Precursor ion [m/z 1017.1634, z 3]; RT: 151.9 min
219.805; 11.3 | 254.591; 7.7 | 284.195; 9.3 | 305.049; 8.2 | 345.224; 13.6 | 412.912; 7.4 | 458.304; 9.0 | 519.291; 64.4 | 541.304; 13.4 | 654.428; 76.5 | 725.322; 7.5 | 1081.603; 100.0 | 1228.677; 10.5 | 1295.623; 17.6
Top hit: FFPSPVQEGAWESQGSSFPSQDPVLGLR (60%) or something else (40%)
Ion assignments: 284.195 -> internal LGL; 345.224 -> y3; 458.304 -> y4; 541.304 -> y10++; 654.428 -> y6; 1081.603 -> y10; 1228.677 -> y11

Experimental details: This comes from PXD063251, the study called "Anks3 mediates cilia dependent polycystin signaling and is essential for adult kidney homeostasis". The sample under study is from Mus musculus. Sample details: strain: Pkd1 flox/flox; Pax8rtTA; TetOCre; material: primary kidney cell culture; extract: anti-Anks3 immunoprecipitate, 75 kDa gel band. Digested with trypsin. Which instrument? Q Exactive Plus.